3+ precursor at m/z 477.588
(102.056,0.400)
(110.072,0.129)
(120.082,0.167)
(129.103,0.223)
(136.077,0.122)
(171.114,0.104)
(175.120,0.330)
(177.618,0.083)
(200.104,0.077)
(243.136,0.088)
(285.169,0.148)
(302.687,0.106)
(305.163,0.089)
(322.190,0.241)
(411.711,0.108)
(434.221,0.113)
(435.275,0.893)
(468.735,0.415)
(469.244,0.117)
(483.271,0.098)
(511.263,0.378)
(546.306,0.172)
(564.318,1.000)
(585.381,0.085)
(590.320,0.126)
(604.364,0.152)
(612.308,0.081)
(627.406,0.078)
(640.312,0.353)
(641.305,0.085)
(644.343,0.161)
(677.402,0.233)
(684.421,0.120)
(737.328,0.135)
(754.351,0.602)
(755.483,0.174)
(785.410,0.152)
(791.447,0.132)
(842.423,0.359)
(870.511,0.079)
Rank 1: GRAPEENLELFR
Assignment confidence: 0.99
Modified residues: none
Molecular formula: C62H99N19O20
Intensity explained: 64%
Bonds covered: 8 of 11
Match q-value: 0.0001
Species: Acididesulfobacillus acetoxydans
Measured neutral mass: 1429.742 Da
Explained peaks:
175.12 y1
322.19 y2
435.28 y3
564.32 y4
677.40 y5
791.45 y6
285.17 b3
511.26 b5
640.31 b6
754.35 b7
434.22 b8++
305.16 y2-NH3
546.31 y4-H2O
737.33 b7-NH3
483.27 a5
243.14 int(LE)
102.06 immonium E
120.08 immonium F

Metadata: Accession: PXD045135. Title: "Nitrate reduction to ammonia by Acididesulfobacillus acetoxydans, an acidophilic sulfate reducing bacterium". This one is from Acididesulfobacillus acetoxydans. Sample conditions: strain: DSM 29876; material: cells; medium: anoxic basal medium with glycerol and yeast extract; time: mid-exponential phase; treatment: sulfate as electron acceptor (20 mM sulfate). Enzyme used for proteolysis: trypsin. Acquisition: HCD on Orbitrap Exploris 480.